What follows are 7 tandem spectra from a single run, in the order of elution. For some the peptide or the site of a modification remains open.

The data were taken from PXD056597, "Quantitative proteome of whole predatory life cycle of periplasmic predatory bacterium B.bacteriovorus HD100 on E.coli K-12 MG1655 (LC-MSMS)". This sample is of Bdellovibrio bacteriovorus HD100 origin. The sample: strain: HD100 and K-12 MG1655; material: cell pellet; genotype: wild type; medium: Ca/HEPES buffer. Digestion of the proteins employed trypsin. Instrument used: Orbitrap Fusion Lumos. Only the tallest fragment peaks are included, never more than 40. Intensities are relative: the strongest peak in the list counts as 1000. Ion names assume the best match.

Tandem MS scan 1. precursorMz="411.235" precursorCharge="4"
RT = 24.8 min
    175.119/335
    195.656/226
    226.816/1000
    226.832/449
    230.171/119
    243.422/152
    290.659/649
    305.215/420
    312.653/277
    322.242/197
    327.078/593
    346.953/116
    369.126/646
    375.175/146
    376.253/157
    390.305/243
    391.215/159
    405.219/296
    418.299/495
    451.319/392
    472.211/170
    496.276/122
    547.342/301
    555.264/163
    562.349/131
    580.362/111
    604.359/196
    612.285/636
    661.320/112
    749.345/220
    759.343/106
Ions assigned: -
Likeliest peptide: none found

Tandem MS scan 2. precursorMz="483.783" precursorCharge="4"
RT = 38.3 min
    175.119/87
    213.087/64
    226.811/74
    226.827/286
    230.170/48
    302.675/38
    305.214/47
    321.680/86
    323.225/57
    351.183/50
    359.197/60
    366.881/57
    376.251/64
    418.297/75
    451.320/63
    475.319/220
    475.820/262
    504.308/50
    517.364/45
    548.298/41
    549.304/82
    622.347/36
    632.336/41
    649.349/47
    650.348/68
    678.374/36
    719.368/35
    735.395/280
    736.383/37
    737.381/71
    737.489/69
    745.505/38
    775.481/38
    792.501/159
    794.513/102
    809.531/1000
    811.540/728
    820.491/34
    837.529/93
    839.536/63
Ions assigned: -
Likeliest peptide: none found

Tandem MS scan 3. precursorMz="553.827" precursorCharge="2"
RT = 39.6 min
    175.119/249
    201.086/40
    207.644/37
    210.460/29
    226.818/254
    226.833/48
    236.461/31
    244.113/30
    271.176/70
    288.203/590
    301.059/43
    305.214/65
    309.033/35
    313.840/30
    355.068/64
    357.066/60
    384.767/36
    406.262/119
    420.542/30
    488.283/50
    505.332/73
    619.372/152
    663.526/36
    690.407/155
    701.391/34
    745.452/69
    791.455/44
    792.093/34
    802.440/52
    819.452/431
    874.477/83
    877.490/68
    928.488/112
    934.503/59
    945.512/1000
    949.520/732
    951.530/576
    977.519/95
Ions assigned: y1 +R at 175.12; y2 +I at 288.20; y4 +AE at 488.28; y6 +VN at 701.39; b1 +[TMTpro]-T at 406.26; b2 +V at 505.33; b3 +N at 619.37; b4 +A at 690.41; b5 +E at 819.45; y2-17 at 271.18; a5 at 791.46; cleaved tag at 305.21
Likeliest peptide: [TMTpro]-TVNAEIR
Reliability: very likely, 90%
Modified residues: a TMTpro tag on the N-terminus
Explained intensity: 36%
Protein match: SM-20-related protein (Bd2541, Q6MK70)
Species: Bdellovibrio bacteriovorus

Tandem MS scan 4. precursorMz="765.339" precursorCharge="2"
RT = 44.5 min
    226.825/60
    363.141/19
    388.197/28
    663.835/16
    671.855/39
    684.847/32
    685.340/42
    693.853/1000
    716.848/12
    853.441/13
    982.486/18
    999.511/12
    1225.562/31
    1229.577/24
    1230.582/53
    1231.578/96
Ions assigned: -
Likeliest peptide: not identified

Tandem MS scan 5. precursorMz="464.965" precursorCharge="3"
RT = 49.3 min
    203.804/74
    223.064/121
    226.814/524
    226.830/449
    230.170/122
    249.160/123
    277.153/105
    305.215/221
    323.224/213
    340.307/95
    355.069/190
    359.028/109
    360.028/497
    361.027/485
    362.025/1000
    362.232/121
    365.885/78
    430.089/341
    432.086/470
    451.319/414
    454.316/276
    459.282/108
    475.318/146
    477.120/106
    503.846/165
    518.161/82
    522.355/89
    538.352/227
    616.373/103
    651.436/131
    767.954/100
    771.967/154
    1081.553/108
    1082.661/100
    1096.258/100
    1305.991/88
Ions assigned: -
Likeliest peptide: no confident match

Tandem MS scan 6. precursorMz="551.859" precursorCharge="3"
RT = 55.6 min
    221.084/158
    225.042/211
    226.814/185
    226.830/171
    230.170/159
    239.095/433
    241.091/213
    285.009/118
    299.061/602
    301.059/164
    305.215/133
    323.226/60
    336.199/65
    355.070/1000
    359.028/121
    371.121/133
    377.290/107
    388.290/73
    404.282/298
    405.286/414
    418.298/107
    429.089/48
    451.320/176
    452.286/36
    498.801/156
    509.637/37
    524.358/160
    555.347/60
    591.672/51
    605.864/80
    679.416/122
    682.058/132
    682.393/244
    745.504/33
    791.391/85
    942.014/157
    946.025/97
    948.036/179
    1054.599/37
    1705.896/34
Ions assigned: -
Likeliest peptide: not identified

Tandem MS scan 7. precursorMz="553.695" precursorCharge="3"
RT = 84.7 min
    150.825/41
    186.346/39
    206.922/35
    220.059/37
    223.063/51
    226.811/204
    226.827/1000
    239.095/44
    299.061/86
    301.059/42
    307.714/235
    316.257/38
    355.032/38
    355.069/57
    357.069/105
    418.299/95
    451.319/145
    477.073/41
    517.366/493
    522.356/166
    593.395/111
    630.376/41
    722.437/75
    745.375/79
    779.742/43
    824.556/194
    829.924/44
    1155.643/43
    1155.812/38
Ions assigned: y1 +K[TMTpro] at 451.32; y2 +A at 522.36; y3 +A at 593.40; y4 +E at 722.44; b1 +[TMTpro]-L at 418.30; b2 +V at 517.37; b5 +PPL at 824.56
Likeliest peptide: [TMTpro]-LVPPLIEAAK[TMTpro]
Reliability: near certain, 99%
Modified residues: a TMTpro tag on the N-terminus and a TMTpro tag on K10
Explained intensity: 35%
Protein match: Phage related tail fibre protein (Bd2565, Q6MK48)
Species: Bdellovibrio bacteriovorus